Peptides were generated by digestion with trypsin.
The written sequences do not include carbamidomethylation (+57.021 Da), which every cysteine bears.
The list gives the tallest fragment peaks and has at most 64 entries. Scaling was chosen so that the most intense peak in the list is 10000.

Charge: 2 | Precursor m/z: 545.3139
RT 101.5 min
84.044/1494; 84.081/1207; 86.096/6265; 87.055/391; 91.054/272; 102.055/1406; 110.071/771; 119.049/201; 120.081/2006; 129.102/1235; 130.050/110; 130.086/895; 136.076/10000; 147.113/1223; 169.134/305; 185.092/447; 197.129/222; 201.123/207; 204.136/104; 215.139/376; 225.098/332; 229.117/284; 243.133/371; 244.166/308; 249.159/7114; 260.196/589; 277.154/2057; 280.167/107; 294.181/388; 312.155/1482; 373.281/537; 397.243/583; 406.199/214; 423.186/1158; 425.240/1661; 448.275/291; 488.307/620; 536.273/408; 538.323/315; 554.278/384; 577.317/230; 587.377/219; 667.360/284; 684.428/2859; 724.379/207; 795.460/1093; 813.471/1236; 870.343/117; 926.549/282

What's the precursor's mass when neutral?
By the relation M = (m/z − 1.00728) × 2, M is 1088.613 Da.

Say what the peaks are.
147.113 y1 +K
260.196 y2 +I
373.281 y3 +L
488.307 y4 +D
587.377 y5 +V
684.428 y6 +P
813.471 y7 +E
926.549 y8 +L
277.154 b2 +YL
406.199 b3 +E
129.102 y1-H2O
130.086 y1-NH3
795.460 y7-H2O
249.159 a2
169.134 int PV-CO
197.129 int PV
201.123 int DL-CO
215.139 int LE-CO
229.117 int DL
243.133 int LE
312.155 int PVD
425.240 int PVDL
538.323 int PVDLI
84.044 E-H2O immonium
84.081 K-NH3 immonium
86.096 L/I immonium
102.055 E immonium
136.076 Y immonium

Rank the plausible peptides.
YLEPVDLIK
Chance of being right: 0.99

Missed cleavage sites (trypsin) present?
It has none.

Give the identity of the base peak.
m/z 136.076 represents Y immonium, namely the immonium ion of tyrosine.